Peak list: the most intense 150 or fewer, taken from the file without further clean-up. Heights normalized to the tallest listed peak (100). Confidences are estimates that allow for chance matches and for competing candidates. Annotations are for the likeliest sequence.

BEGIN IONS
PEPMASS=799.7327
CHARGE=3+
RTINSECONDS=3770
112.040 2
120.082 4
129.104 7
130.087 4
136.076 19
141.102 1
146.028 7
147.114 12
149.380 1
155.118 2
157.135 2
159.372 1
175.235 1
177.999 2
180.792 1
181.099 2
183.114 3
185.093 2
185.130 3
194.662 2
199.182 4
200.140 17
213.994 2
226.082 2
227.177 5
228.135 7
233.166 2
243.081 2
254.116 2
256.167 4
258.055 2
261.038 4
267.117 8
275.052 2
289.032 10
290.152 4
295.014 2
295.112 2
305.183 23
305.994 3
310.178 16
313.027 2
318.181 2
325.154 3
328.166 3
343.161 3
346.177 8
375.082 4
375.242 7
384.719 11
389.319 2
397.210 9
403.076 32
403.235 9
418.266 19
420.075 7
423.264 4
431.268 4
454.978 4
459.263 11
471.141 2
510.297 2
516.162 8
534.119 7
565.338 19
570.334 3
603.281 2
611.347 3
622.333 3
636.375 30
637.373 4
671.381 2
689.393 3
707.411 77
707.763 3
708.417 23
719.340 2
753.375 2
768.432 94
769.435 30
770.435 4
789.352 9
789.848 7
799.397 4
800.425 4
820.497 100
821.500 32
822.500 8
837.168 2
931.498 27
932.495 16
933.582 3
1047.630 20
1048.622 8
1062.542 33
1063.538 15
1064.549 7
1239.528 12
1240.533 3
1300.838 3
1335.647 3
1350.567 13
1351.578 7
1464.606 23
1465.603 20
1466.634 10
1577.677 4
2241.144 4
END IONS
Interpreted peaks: 820.497 y_8+ | 707.411 y_7+ | 821.500 y_8+ 13C | 636.375 y_6+ | 1464.606 b_12+ | 708.417 y_7+ 13C | 305.183 y_3+ | 1465.603 b_12+ 13C | 1047.630 y_10+ | 418.266 y_4+ | 565.338 y_5+ | 136.076 imm. Y | 200.140 internal-NI-CO | 310.178 y_6-NH3++ | 1350.567 b_11+ | 147.114 y_1+ | 403.235 internal-IAAF | 789.352 b_13++ | 822.500 y_8+ 13C2 | 228.135 internal-NI | 789.848 b_13++ 13C | 129.104 y_1-H2O+ | 1351.578 b_11+ 13C | 227.177 internal-II | 256.167 internal-IAA | 120.082 imm. F | 637.373 y_6+ 13C | 130.087 y_1-NH3+ | 290.152 internal-AAF | 199.182 internal-II-CO | 933.582 y_9+ | 185.130 internal-IA | 112.040 b_1+ | 318.181 internal-FIG | 157.135 internal-IA-CO
Leading candidate: [Gln->pyro-Glu]-QFGTPKPC[Carbamidomethyl]QYC[Carbamidomethyl]NIIAAFIGTK 99%
Elemental formula: C109H165N27O30S2
Theoretical neutral mass: 2396.1657 Da
Share of listed intensity explained: 52%
Bond coverage: 10 of 20
Precursor neutral mass: 2396.176 Da
Residues the ladder does not order: F2-C11, G19-T20

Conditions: The sample was prepared from Homo sapiens. The proteins were cleaved with trypsin. Fragmentation by HCD.